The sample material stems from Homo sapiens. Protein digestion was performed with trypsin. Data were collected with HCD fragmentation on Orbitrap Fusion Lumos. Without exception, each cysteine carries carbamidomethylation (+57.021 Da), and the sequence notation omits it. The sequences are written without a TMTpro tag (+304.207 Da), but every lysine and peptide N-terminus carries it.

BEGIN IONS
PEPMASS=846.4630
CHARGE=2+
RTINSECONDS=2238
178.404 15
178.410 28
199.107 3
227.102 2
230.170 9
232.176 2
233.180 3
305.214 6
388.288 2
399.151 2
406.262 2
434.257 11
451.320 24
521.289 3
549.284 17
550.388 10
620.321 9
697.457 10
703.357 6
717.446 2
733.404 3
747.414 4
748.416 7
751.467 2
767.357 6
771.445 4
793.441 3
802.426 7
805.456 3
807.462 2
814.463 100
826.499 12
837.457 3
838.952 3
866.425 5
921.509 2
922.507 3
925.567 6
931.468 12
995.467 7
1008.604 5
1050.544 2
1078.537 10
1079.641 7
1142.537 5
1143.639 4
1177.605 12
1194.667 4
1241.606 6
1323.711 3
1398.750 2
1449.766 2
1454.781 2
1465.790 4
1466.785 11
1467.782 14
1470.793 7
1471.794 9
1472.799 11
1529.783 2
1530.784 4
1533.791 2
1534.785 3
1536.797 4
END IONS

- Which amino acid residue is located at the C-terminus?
  The residue is lysine (K).

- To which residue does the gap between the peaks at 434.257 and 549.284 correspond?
  Taking the difference yields 115.027, in agreement with aspartate (D), residue mass 115.027.

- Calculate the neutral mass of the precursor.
  Subtract 1.00728 from the m/z and multiply the result by 2: 1690.911 Da.

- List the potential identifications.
  EDAM(+15.99)VEFVK, probability 0.99

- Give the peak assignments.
  305.214 is tag ion | 406.262 is a1 | 434.257 is b1 | 451.320 is y1 | 521.289 is a2 | 549.284 is b2 | 550.388 is y2 | 620.321 is b3 | 697.457 is y3 | 703.357 is b4-CH4SO | 767.357 is b4 | 802.426 is b5-CH4SO | 814.463 is precursor-CH4SO²⁺ | 826.499 is y4 | 837.457 is precursor-H2O²⁺ | 866.425 is b5 | 925.567 is y5 | 931.468 is b6-CH4SO | 995.467 is b6 | 1008.604 is y6-CH4SO | 1078.537 is b7-CH4SO | 1079.641 is y7-CH4SO | 1142.537 is b7 | 1143.639 is y7 | 1177.605 is b8-CH4SO | 1194.667 is y8-CH4SO | 1241.606 is b8

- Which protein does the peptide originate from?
  Golgi resident protein GCP60 (ACBD3, Q9H3P7), residues 155 to 163.

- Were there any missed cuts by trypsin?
  Missed cleavages: none.